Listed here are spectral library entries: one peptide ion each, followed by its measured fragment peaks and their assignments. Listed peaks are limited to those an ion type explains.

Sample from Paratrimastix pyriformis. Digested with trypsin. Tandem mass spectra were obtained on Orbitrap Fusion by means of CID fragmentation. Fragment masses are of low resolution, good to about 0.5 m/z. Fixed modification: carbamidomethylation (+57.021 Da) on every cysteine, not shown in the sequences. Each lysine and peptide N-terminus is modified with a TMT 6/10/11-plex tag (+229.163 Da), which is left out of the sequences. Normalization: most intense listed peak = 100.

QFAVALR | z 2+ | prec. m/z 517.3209
peak 158.04 8 [y1-NH3];
peak 175.12 31 [y1];
peak 271.20 13 [y2-NH3];
peak 330.22 14 [a1];
peak 358.27 24 [b1];
peak 359.19 7 [y3];
peak 441.25 3 [y4-NH3];
peak 477.32 3 [a2];
peak 487.21 7 [b2-H2O];
peak 505.19 22 [b2];
peak 508.57 60 [parent-H2O++];
peak 529.36 13 [y5];
peak 548.30 2 [a3];
peak 576.27 34 [b3];
peak 675.38 59 [b4];
peak 676.37 47 [y6];
peak 677.34 8 [y6 isotope];
peak 746.39 100 [b5];
peak 859.47 56 [b6]
How sure: secure

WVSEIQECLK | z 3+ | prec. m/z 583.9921
peak 325.22 12 [y3++];
peak 376.32 100 [y1];
peak 377.23 8 [y1 isotope];
peak 389.77 17 [y4++];
peak 422.80 27 [b5++];
peak 444.72 9 [y5-H2O++];
peak 453.80 18 [y5++];
peak 486.73 16 [b6++];
peak 489.31 55 [y2];
peak 490.39 5 [y2 isotope];
peak 510.29 5 [y6++];
peak 515.20 8 [b2];
peak 551.26 62 [b7++];
peak 631.38 46 [b8++ or y3-H2O];
peak 649.32 32 [y3];
peak 650.41 4 [y3 isotope];
peak 687.94 46 [b9++];
peak 731.33 32 [b4];
peak 732.42 4 [b4 isotope];
peak 778.57 29 [y4];
peak 844.42 35 [b5];
peak 845.53 4 [b5 isotope];
peak 972.73 21 [b6];
peak 1101.60 7 [b7];
peak 1102.48 2 [b7 isotope]
How sure: secure

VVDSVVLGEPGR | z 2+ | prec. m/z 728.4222
peak 301.35 13 [a1];
peak 312.21 10 [y3-NH3];
peak 329.26 64 [y3 or b1];
peak 428.29 14 [b2];
peak 515.07 17 [y10++ or y5];
peak 543.38 83 [b3];
peak 612.28 5 [b4-H2O];
peak 628.16 10 [y6];
peak 628.97 4 [y6 isotope];
peak 630.30 15 [b4];
peak 701.36 8 [a5];
peak 709.48 4 [y7-H2O];
peak 710.38 5 [y7-NH3];
peak 719.28 24 [parent-H2O++];
peak 826.52 6 [y8];
peak 828.42 33 [b6];
peak 913.47 87 [y9];
peak 914.66 11 [y9 isotope];
peak 941.43 18 [b7];
peak 998.67 19 [b8];
peak 1028.58 18 [y10];
peak 1127.82 100 [y11];
peak 1281.71 7 [b11]
How sure: secure

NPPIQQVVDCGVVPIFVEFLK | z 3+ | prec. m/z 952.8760
peak 344.23 7 [b1];
peak 376.32 19 [y1];
peak 553.58 14 [b8++];
peak 611.19 32 [b9++ or y8++];
peak 636.49 10 [y3];
peak 637.43 4 [y3 isotope];
peak 651.53 7 [b4];
peak 719.38 30 [b11++];
peak 769.26 100 [b12++];
peak 818.63 51 [b13++];
peak 819.33 30 [y12++];
peak 876.65 4 [y13++];
peak 1011.62 8 [y6];
peak 1046.88 9 [b17++];
peak 1105.65 8 [b8];
peak 1184.67 7 [b19++];
peak 1220.73 8 [b9];
peak 1221.81 84 [y8];
peak 1222.73 43 [y8 isotope];
peak 1241.63 19 [b20++];
peak 1320.82 21 [y9];
peak 1321.86 20 [y9 isotope];
peak 1476.87 4 [y11];
peak 1635.97 23 [b13]
How sure: secure